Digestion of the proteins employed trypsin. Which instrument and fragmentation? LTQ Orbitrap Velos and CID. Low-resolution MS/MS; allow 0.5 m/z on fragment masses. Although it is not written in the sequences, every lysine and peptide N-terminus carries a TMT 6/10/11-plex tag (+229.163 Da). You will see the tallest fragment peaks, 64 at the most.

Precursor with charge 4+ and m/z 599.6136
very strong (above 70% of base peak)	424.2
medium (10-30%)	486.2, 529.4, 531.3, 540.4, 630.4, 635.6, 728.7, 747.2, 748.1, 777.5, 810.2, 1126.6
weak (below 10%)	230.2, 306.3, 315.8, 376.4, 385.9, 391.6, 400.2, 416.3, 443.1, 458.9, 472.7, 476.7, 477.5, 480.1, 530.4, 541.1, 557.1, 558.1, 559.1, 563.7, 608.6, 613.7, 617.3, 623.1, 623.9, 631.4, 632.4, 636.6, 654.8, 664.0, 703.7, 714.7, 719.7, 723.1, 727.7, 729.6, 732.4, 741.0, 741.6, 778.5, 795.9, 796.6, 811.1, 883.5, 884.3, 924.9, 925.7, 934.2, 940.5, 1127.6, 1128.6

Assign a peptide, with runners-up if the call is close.
KKPLDGEYFTLQIR, probability 0.99

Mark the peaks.
416.3: y3
529.4: y4
630.4: y5
315.8: y5^2
777.5: y6
940.5: y7
1126.6: y9
635.6: b5^2
424.2: b5^3
664.0: b6^2
728.7: b7^2
486.2: b7^3
810.2: b8^2
540.4: b8^3
883.5: b9^2
934.2: b10^2
530.4: y4 isotope
631.4: y5 isotope
778.5: y6 isotope
1127.6: y9 isotope

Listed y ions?
y3, y4, y5, y6, y7 and y9.

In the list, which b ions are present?
b5, b6, b7, b8, b9 and b10.

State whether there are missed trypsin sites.
The number of missed sites is 1: after K1.